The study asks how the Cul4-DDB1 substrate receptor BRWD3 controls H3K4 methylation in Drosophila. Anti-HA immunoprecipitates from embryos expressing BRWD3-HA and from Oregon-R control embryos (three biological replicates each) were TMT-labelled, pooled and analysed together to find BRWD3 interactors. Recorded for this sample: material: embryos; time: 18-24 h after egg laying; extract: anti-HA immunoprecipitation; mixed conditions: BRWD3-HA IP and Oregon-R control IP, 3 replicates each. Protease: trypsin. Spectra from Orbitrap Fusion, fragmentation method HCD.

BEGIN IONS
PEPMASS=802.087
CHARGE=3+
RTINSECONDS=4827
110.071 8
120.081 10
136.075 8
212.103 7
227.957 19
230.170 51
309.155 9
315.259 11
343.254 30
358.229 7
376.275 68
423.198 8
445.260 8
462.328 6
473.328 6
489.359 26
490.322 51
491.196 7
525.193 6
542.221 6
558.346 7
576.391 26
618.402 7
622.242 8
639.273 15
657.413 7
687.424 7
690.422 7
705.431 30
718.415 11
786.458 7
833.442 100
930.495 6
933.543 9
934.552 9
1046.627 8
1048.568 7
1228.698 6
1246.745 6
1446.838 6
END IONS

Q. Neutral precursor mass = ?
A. The neutral mass is 2403.239 Da, from (m/z − 1.00728) × 3.

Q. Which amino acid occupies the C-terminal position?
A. Lysine [K].

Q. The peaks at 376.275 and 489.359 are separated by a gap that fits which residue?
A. The residue mass of leucine or isoleucine (L/I) is 113.084, which matches the gap of 113.084.

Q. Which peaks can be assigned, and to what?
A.
immonium F: 120.081
int PN: 212.103
whole tag: 230.170
int PPN: 309.155
a1+: 315.259
b1+: 343.254
y1+: 376.275
int PPNN: 423.198
a2+: 462.328
y2+: 489.359
b2+: 490.322
int FPMD: 491.196
int PNNTD: 542.221
y3+: 576.391
int PPNNTD: 639.273
y4-H2O+: 687.424
a4+: 690.422
y4+: 705.431
b4+: 718.415
b5+: 833.442
b6+: 930.495
y6+: 933.543
y6+ isotope: 934.552
y7+: 1048.568

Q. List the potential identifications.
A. (tmt)-LFPMDPPNNTDVEESIK(tmt) - near certain

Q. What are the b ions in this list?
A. b1, b2, b4, b5 and b6.